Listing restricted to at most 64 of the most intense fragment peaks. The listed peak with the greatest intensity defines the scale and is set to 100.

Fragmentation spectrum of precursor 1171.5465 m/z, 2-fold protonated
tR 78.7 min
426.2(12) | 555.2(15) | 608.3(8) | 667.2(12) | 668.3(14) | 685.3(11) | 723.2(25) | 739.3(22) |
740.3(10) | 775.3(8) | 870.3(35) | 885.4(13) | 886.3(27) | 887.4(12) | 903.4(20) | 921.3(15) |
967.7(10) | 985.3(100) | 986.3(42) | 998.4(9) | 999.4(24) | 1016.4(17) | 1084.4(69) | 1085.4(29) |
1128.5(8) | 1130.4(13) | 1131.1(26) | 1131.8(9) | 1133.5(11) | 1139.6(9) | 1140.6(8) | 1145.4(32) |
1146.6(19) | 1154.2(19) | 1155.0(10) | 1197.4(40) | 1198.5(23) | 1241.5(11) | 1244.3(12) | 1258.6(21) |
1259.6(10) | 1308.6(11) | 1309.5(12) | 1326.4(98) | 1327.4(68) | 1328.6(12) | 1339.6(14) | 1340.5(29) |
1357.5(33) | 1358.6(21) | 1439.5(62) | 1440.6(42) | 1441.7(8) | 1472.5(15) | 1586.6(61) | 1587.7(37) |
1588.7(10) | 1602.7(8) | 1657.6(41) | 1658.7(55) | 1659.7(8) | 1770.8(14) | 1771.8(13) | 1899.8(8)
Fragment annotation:
y8 985.3
y11 1326.4
y9 1084.4
y11 iso1 1327.4
y12 1439.5
y13 1586.6
y8 iso1 986.3
y12 iso1 1440.6
y14 1657.6
y10 1197.4
y13 iso1 1587.7
y7 870.3
b13 1357.5
b11 1145.4
y9 iso1 1085.4
b13-NH3 1340.5
b9-NH3 or y15²⁺ 886.3
y6 723.2
b10-NH3 999.4
y10 iso1 1198.5
b8-NH3 739.3
b12 1258.6
b13 iso1 1358.6
b9 903.4
b11 iso1 1146.6
b10 1016.4
b14 1472.5
b6-NH3 555.2
b13-H2O 1339.6
b7-NH3 668.3
y15 1770.8
y15 iso1 1771.8
b5-NH3 426.2
b7-H2O 667.2
y11-NH3 1309.5
b12-NH3 1241.5
b7 685.3
b12 iso1 1259.6
b8-NH3 iso1 740.3
b10-H2O 998.4
y16 1899.8
b15-NH3 1602.7
y5 608.3
b11-NH3 1128.5
Putative peptide: QGDAAEIAFIELVDFDENM(+15.99)AK
Conf.: 99%
Next best: n/a
Mass error: +0.0 ppm; Explained intensity: 82%; Precursor neutral mass: 2341.078 Da

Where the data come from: Proteins were subjected to digestion with trypsin. Instrument and fragmentation method: LTQ Orbitrap Velos, CID. Low-resolution MS/MS; allow 0.5 m/z on fragment masses.